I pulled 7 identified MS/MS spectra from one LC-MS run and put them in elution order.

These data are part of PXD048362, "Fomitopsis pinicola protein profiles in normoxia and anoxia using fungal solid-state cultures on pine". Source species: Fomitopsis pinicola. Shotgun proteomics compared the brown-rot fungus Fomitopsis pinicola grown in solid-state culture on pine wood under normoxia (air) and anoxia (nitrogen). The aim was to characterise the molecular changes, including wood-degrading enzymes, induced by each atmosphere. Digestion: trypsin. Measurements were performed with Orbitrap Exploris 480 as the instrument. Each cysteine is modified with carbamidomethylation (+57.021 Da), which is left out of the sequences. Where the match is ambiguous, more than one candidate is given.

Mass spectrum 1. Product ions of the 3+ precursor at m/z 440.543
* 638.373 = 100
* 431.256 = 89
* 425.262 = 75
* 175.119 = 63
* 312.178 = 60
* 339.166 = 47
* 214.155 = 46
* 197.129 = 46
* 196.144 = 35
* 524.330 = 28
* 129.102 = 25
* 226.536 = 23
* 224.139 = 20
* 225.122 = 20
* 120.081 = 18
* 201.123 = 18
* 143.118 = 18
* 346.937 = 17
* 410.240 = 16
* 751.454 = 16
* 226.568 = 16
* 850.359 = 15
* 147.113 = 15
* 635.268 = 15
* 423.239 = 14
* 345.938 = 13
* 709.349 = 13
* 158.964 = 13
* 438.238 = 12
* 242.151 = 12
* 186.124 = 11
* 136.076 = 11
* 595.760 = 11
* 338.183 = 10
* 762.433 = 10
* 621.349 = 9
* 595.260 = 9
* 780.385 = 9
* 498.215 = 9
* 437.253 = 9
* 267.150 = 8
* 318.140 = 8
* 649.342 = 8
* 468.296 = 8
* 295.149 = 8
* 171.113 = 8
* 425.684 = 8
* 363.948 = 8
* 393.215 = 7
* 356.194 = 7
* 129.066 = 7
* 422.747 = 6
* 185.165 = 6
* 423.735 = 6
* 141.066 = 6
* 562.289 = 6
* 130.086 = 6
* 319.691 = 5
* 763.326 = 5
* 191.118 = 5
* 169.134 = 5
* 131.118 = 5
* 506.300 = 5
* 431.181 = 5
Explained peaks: imm. Y at 136.076; y1 at 175.119; a2 at 214.155; b2-H2O at 224.139; b2-NH3 at 225.122; b2 at 242.151; y4^2 at 318.140; y2 at 338.183; b3-H2O at 339.166; y6^2 at 425.684; y3 at 498.215; y9-NH3^2 at 595.260; y9-NH3^2 iso1 at 595.760; y4 at 635.268; y5 at 763.326; y6 at 850.359
First choice: IQDISQHCYR
Reliability: high
Share of listed intensity explained: 26%; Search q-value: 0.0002
Probably co-isolated: QLNVIHR/2 at m/z 440.26, with y2 at 312.178; b3 at 356.194; y3 at 425.262; y4 at 524.330; y5 at 638.373; y6 at 751.454

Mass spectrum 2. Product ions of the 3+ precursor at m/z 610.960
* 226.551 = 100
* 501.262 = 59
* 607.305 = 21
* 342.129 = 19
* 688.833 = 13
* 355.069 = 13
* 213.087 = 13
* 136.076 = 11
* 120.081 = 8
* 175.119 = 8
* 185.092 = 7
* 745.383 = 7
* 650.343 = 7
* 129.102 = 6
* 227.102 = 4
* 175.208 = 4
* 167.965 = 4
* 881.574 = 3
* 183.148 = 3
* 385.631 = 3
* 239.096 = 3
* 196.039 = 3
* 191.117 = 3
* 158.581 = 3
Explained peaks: imm. F at 120.081; imm. Y at 136.076; y1 at 175.119; a2 at 185.092; b2 at 213.087; internal PE at 227.102; b3 at 342.129; y8^2 at 501.262; y10^2 at 607.305; y11^2 at 688.833; y12^2 at 745.383
First choice: DPELYPDPEAFRPER
Reliability: fairly high
Share of listed intensity explained: 52%; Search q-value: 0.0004

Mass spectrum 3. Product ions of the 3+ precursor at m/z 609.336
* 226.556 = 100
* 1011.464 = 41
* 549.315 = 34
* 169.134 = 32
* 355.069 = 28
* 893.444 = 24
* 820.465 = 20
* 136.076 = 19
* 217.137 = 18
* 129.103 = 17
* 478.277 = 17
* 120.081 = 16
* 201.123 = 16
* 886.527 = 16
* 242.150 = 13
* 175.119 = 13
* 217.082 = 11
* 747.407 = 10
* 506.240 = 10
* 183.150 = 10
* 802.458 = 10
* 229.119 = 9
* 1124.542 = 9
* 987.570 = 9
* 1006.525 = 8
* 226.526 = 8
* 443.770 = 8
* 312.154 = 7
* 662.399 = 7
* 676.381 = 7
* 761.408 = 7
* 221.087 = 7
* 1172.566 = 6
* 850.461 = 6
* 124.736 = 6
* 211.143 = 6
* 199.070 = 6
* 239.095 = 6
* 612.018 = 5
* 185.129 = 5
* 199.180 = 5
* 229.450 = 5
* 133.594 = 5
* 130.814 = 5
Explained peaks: imm. F at 120.081; y1 at 175.119; y4 at 478.277; y5 at 549.315; y6 at 662.399; y8-H2O at 802.458; y8 at 820.465; b10 at 893.444; b11 at 1006.525
First choice: GTVLHAAGGEIGTLAFVGR
Reliability: fairly high
Share of listed intensity explained: 24%; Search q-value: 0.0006

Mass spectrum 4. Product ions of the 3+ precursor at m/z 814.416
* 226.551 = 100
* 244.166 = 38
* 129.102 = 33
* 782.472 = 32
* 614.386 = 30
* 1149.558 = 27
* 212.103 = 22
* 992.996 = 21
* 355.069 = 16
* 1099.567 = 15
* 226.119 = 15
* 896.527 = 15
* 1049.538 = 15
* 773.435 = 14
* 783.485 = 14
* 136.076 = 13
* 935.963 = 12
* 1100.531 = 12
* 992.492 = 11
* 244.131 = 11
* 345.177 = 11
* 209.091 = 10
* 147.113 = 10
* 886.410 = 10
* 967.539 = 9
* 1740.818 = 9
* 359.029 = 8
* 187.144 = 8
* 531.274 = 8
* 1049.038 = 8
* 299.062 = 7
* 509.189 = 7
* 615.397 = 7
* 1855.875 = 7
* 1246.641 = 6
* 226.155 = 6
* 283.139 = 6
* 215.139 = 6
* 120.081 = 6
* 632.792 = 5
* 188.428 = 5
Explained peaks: y1-H2O at 129.102; imm. Y at 136.076; y1 at 147.113; b2-H2O at 226.119; y2-H2O at 226.155; b2 at 244.131; y2 at 244.166; b3 at 345.177; y14^2 at 886.410; y15^2 at 935.963; y16^2 at 992.492; y16^2 iso1 at 992.996; y17^2 at 1049.038; y17^2 iso1 at 1049.538; y18^2 at 1099.567
First choice: DKTIIVWTLTRDEDQYGYPK
Reliability: fairly high
Share of listed intensity explained: 37%; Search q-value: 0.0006
Probably co-isolated: GDRFALISSSDPNLANPAPGITVK/3 at m/z 814.10, with y6 at 614.386; b7 at 773.435; y9 at 896.527; b11 at 1149.558

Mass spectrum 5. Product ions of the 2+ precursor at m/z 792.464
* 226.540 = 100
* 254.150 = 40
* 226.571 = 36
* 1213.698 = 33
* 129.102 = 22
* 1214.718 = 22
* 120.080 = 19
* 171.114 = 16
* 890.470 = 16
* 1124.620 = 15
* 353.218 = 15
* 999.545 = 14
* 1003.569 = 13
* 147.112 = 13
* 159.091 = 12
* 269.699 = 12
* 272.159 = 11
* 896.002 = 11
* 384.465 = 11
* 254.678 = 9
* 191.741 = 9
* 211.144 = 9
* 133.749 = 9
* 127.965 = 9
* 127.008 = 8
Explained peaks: y1-H2O at 129.102; y1 at 147.112; b2 at 171.114; b3-H2O at 254.150; b3 at 272.159; b4-H2O at 353.218; y8 at 890.470; y9 at 1003.569; y11 at 1213.698
First choice: AVTVPIICGNTVVLK
Reliability: fairly high
Share of listed intensity explained: 37%; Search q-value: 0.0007

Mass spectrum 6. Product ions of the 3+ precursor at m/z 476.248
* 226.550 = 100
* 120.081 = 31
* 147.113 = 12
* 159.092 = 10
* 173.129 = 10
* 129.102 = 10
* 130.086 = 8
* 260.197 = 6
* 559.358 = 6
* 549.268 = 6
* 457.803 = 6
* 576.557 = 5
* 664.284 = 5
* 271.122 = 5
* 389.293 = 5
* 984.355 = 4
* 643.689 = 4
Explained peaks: imm. F at 120.081; y1-H2O at 129.102; y1-NH3 at 130.086; y1 at 147.113; imm. W at 159.092; y2 at 260.197; b2-NH3 at 271.122; b4 at 549.268; y4 at 559.358; b5 at 664.284
First choice: MRFNDGFWLLK
Reliability: high
Share of listed intensity explained: 42%; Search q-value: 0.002

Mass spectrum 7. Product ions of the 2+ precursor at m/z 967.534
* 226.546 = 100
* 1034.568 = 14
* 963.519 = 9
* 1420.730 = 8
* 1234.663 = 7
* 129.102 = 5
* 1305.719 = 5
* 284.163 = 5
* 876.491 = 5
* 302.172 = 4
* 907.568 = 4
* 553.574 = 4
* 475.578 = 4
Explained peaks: b3-H2O at 284.163; b3 at 302.172; y8 at 876.491; y9 at 963.519; y10 at 1034.568; y12 at 1234.663; y13 at 1305.719; y14 at 1420.730
First choice: VTTVLDASIASSPSLFAVR
Reliability: fairly high
Share of listed intensity explained: 33%; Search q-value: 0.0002